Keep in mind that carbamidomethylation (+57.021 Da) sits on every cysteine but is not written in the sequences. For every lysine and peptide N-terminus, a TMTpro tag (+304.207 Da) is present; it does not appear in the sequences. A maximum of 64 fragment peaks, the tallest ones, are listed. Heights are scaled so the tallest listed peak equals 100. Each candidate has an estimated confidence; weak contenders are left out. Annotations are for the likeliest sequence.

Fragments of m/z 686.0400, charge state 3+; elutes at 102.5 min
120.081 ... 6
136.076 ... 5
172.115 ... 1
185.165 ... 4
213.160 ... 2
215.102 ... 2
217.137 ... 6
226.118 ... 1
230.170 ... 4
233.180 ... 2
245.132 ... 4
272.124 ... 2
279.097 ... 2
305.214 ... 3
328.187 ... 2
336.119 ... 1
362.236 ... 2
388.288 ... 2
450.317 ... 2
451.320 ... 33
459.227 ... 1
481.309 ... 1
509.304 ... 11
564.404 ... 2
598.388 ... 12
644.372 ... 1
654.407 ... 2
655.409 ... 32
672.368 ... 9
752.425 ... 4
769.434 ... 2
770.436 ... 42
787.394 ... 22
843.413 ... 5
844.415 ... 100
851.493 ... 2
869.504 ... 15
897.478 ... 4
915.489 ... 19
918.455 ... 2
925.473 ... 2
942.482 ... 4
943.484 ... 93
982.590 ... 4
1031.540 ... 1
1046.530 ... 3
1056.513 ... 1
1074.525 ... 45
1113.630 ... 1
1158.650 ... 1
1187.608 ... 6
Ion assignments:
- 451.320: y1 +K
- 598.388: y2 +F
- 655.409: y3 +G
- 770.436: y4 +D
- 869.504: y5 +V
- 982.590: y6 +L
- 1113.630: y7 +M
- 362.236: b1 +G
- 509.304: b2 +F
- 672.368: b3 +Y
- 787.394: b4 +D
- 844.415: b5 +G
- 943.484: b6 +V
- 1074.525: b7 +M
- 1187.608: b8 +L
- 752.425: y4-H2O
- 851.493: y5-H2O
- 925.473: b6-H2O
- 1056.513: b7-H2O
- 481.309: a2
- 644.372: a3
- 915.489: a6
- 1046.530: a7
- 185.165: internal LV-CO
- 213.160: internal LV
- 215.102: internal VD
- 217.137: internal ML-CO
- 245.132: internal ML
- 272.124: internal DGV
- 279.097: internal YD
- 328.187: internal LVD
- 336.119: internal YDG
- 459.227: internal MLVD
- 120.081: immonium F
- 136.076: immonium Y
- 305.214: whole tag
Ranking:
#1 GFYDGVMLVDGFK	0.99
Mods: only the fixed ones
Error: -0.7 ppm
Explained intensity: 94%
Bond coverage: 12 of 12
Species: Rattus norvegicus

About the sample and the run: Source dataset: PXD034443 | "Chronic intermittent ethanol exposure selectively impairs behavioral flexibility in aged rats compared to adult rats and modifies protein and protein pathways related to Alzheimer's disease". Organism: Rattus norvegicus. Sample conditions: material: hippocampus; time: young adult (8 weeks old at start); tmt mix: ethanol gavage and water gavage rats; fraction: 8. Proteins were digested with trypsin. The instrument was Q Exactive HF.